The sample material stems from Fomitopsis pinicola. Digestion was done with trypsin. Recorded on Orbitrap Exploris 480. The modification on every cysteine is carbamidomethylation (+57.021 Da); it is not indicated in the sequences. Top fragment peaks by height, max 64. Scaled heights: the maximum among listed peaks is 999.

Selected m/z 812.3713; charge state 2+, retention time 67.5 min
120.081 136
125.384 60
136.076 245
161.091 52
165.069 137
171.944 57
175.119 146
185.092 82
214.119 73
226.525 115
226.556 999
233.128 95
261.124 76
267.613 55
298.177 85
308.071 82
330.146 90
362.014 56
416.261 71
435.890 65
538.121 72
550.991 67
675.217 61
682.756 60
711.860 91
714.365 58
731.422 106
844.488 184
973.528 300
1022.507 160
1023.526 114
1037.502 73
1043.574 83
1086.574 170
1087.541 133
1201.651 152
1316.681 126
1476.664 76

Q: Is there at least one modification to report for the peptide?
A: Yes, this peptide carries oxidation on M1.

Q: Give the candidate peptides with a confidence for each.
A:
- M(ox)CDDLELNEVLTR, probability 99%

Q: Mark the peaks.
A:
y8: 973.528
y7: 844.488
y10: 1201.651
y1: 175.119
y11: 1316.681
b2: 308.071
b4: 538.121
y6-NH3: 714.365

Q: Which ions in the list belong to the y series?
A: y1, y7, y8, y10 and y11.

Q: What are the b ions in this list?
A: b2 and b4.

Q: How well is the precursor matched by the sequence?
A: Calculated m/z: 812.3713; error: 0.0 ppm.

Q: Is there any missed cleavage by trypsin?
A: None were missed.